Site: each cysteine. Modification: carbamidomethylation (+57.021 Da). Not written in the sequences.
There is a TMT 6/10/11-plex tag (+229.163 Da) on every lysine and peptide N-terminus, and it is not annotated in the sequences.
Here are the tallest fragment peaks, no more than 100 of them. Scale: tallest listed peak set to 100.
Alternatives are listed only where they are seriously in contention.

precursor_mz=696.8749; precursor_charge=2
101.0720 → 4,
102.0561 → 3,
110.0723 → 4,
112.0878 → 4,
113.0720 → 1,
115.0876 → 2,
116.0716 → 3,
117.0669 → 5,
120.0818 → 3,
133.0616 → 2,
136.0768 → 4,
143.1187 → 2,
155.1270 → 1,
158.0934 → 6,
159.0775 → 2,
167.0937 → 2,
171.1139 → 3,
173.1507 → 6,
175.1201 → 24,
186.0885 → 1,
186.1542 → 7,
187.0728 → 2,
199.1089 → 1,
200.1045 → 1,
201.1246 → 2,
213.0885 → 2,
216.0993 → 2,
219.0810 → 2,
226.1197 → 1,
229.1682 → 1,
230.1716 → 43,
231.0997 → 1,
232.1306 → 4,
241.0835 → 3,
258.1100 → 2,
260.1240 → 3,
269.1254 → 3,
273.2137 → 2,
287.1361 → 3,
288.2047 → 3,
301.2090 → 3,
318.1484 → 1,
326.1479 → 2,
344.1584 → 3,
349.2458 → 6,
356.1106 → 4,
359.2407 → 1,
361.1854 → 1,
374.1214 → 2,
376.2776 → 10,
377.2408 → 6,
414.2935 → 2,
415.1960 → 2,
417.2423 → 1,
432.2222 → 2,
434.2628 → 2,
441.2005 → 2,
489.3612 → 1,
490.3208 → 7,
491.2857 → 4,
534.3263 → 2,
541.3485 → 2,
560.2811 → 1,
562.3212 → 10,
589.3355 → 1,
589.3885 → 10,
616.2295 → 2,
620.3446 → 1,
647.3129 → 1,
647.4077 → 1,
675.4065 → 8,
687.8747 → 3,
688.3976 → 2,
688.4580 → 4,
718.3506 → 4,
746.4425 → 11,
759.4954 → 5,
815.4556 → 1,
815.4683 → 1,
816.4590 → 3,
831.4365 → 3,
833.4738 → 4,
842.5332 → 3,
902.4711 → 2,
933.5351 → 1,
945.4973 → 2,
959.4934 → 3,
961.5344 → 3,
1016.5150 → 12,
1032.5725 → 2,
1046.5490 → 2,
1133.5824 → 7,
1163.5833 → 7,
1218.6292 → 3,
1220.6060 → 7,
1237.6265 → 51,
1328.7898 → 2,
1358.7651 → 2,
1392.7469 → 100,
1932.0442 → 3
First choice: FGGAIASQAGER, probability 0.99
Calculated mass: 1391.7360 Da
Error: -0.6 ppm
Explained intensity: 56%
Bonds covered: 10 of 11
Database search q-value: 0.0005
Neutral mass: 1391.735 Da
Residues the ladder does not order: G10-E11
Labelled peaks: 101.0720 = immonium Q | 102.0561 = immonium E | 112.0878 = immonium R-NH3 | 120.0818 = immonium F | 158.0934 = y1-NH3 | 175.1201 = y1 | 186.0885 = int GGA | 230.1716 = intact tag | 258.1100 = int AGE | 287.1361 = y2-NH3 | 344.1584 = y3-NH3 | 349.2458 = a1 | 361.1854 = y3 | 377.2408 = b1 | 415.1960 = y4-NH3 | 432.2222 = y4 | 434.2628 = b2 | 491.2857 = b3 | 534.3263 = a4 | 560.2811 = y5 | 562.3212 = b4 | 647.3129 = y6 | 647.4077 = a5 | 675.4065 = b5 | 687.8747 = parent-H2O++ | 718.3506 = y7 | 746.4425 = b6 | 831.4365 = y8 | 833.4738 = b7 | 902.4711 = y9 | 933.5351 = a8 | 959.4934 = y10 | 961.5344 = b8 | 1016.5150 = y11 | 1032.5725 = b9 | 1218.6292 = b11 | 1392.7469 = parent

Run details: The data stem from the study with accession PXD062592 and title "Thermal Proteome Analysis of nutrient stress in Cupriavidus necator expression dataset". Biological source: Cupriavidus necator H16. Digestion was done with trypsin. The peptides were measured on Q Exactive. Fragments with a clear isotope pattern were recalculated as singly charged ions.